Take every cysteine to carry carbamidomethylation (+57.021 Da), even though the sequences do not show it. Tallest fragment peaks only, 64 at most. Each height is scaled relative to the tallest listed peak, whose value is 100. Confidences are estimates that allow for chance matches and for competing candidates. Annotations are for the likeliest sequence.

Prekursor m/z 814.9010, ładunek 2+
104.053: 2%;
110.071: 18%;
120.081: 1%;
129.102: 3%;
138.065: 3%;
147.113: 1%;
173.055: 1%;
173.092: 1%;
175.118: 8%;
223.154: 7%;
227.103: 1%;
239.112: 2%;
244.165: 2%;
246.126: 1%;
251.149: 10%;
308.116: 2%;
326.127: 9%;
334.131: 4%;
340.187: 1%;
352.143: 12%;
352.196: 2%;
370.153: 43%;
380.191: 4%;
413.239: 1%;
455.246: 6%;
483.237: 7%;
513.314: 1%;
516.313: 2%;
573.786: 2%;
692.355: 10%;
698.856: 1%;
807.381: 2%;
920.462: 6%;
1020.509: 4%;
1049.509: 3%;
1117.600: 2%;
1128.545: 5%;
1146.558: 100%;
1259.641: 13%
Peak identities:
m/z 175.12: y1+ +R
m/z 692.36: y6+
m/z 807.38: y7+ +D
m/z 920.46: y8+ +L
m/z 1049.51: y9+ +E
m/z 1146.56: y10+ +P
m/z 573.79: y10++
m/z 1259.64: y11+ +L
m/z 698.86: y12++ +H
m/z 370.15: b3+ +MTH
m/z 483.24: b4+ +L
m/z 1128.55: y10-H2O+
m/z 352.14: b3-H2O+
m/z 223.15: int(HL-CO)
m/z 227.10: int(PE)
m/z 239.11: int(TH)
m/z 251.15: int(HL)
m/z 340.19: int(LPE)
m/z 352.20: int(THL)
m/z 104.05: imm M
m/z 110.07: imm H
Candidate: MTHLPELDTLSSER (99%)
Mass error: -0.1 ppm
Measured neutral mass: 1627.787 Da

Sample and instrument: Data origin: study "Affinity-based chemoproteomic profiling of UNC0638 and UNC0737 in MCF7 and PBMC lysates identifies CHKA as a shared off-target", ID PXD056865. The origin of the sample is Homo sapiens. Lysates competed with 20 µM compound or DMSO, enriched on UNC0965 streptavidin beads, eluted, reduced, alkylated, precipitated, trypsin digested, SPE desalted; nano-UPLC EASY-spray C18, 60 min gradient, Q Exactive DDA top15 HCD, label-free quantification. Sample details: strain: peripheral blood mononuclear cells; material: whole cell lysate; extract: affinity pull-down on immobilised UNC0965 (biotinylated UNC0638). The enzyme used for digestion was trypsin. Acquisition was done on Q Exactive. Fragments with a clear isotope pattern were recalculated as singly charged ions.